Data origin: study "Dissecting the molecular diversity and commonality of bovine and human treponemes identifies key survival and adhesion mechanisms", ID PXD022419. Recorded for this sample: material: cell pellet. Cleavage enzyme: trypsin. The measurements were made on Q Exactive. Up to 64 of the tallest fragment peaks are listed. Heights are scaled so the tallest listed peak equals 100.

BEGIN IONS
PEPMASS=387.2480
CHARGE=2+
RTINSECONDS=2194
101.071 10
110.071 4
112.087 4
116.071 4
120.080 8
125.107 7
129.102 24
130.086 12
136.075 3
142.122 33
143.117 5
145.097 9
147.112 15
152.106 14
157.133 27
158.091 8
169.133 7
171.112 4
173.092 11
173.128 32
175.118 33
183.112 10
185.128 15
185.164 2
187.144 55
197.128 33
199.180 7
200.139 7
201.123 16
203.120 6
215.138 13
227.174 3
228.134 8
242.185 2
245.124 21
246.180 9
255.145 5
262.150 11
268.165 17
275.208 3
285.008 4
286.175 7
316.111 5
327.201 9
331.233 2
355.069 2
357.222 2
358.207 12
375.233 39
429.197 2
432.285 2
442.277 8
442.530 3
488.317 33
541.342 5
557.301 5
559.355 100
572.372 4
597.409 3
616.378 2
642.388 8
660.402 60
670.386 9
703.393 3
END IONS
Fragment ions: 112.087 [immonium R-NH3], 145.097 [internal TA-CO], 157.133 [internal AI-CO], 158.091 [y1-NH3+], 173.092 [internal TA], 173.128 [internal IS-CO], 175.118 [y1+], 183.112 [internal IS-H2O], 185.128 [internal AI], 187.144 [a2+], 197.128 [b2-H2O+], 199.180 [internal II-CO], 201.123 [internal IS], 215.138 [b2+], 227.174 [internal II], 245.124 [y2-NH3+], 262.150 [y2+], 268.165 [b3-H2O+], 286.175 [b3+], 357.222 [y3-H2O+], 358.207 [y3-NH3+], 375.233 [y3+], 488.317 [y4+], 541.342 [y5-H2O+], 559.355 [y5+], 642.388 [y6-H2O+], 660.402 [y6+]
Leading candidate: LTAIISR (very likely, 90%); LTALLSR (long shot, 5%)
Modified residues: none; Molecular formula: C34H64N10O10; Theoretical neutral mass: 772.4807 Da; Matched intensity: 70%; Bond coverage: 6 of 6; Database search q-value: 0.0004